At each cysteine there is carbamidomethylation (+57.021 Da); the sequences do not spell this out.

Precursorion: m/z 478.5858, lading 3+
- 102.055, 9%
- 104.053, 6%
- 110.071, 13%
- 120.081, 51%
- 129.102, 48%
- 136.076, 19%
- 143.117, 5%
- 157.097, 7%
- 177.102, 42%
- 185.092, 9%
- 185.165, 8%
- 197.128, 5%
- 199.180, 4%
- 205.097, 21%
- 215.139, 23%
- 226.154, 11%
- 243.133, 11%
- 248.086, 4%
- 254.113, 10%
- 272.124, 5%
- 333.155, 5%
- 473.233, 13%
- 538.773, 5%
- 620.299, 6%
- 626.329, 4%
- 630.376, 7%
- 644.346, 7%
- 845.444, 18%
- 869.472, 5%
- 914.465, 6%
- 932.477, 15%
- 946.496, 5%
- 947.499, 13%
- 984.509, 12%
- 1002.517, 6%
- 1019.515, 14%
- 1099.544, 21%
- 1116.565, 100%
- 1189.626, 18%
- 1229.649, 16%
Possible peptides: {"GFIPSSPKFPKDN": "high, 99%"}
Calculated monoisotopic mass: 1432.7351 Da; Share of listed intensity explained: 61%; Bond coverage: 8 of 12; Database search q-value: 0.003; Species: Mus musculus; Residues the ladder does not order: G1-F2, P7-K8, P10-K11, D12-N13
Matched peaks:
* 248.086 = y2+
* 473.233 = y4+
* 620.299 = y5+
* 845.444 = y7+
* 932.477 = y8+
* 1019.515 = y9+
* 1116.565 = y10+
* 1229.649 = y11+
* 205.097 = b2+
* 914.465 = y8-H2O+
* 1099.544 = y10-NH3+
* 177.102 = a2+
* 157.097 = int(PS-CO)
* 185.092 = int(PS)
* 226.154 = int(PK)
* 254.113 = int(PSS-H2O)
* 272.124 = int(PSS)
* 120.081 = imm F

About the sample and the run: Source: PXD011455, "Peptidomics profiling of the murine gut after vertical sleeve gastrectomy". Species: Mus musculus. The peptides were not produced by a protease digestion step. Data acquired on Q Exactive.